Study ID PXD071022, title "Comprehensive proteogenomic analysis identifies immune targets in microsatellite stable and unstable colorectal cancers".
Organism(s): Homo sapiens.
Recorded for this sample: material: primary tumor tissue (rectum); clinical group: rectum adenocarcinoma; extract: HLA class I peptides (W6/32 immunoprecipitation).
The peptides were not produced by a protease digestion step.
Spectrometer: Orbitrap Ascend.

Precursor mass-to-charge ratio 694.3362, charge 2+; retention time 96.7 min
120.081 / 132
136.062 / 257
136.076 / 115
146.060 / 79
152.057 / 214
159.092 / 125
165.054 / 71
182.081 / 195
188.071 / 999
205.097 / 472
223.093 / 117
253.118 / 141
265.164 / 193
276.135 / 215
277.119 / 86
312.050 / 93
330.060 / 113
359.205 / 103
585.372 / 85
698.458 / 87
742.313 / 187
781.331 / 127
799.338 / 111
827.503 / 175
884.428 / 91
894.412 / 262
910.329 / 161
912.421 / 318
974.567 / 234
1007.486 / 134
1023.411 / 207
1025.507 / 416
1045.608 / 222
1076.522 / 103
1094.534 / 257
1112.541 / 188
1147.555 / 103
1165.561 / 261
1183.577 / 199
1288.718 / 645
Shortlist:
* EEAFHQGLISAW	0.99
Theoretical neutral mass: 1386.6568 Da; Precursor mass error: +0.7 ppm; Intensity explained: 41%; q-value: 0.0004; Protein: Microtubule-actin cross-linking factor 1, isoforms 1/2/3/4/5 (MACF1, Q9UPN3); Precursor neutral mass: 1386.658 Da; Order not shown by the fragments: E1-Q6
Ions assigned: {"120.08": "immonium F", "159.09": "immonium W", "205.10": "y1", "276.14": "y2", "742.31": "b6", "781.33": "b7-H2O", "799.34": "b7", "884.43": "a8", "894.41": "b8-H2O", "912.42": "b8", "1025.51": "b9", "1094.53": "b10-H2O", "1112.54": "b10", "1165.56": "b11-H2O", "1183.58": "b11"}